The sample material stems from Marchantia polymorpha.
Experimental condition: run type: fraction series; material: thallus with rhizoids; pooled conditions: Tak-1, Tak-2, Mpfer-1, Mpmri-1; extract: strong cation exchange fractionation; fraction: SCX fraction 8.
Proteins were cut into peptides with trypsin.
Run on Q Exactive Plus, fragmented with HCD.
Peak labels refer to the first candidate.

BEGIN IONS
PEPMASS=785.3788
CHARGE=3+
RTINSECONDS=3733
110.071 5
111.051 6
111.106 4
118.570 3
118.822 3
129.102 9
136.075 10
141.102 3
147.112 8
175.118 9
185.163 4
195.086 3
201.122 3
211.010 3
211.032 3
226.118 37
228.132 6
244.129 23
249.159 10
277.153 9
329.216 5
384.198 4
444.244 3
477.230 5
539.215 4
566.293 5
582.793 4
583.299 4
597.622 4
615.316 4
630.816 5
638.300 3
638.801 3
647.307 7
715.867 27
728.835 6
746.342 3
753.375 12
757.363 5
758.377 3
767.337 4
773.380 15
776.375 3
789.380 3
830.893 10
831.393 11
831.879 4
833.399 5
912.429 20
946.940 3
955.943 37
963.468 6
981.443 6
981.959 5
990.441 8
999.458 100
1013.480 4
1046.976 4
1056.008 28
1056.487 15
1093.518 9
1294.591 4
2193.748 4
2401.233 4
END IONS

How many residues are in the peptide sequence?
Residues: 22.

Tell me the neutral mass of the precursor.
Computed: 2353.115 Da. Method: (m/z − 1.00728) × 3.

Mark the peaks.
y1 175.118 | y7 789.380 | y10++ 566.293 | y11++ 630.816 | y13++ 715.867 | y14++ 773.380 | y15++ 830.893 | y16++ 912.429 | y17++ 955.943 | y18++ 999.458 | y19++ 1056.008 | b3 244.129 | b5 444.244 | y17-H2O++ 946.940 | b3-H2O 226.118 | IS internal 201.122 | imm Y 136.075 | y15++ iso1 831.393

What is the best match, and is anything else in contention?
GSVISSYDDGIEVSRPTNQSSR [0.99]

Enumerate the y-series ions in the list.
y1, y7, y10, y11, y13, y14, y15, y16, y17, y18 and y19.

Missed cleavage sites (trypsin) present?
No.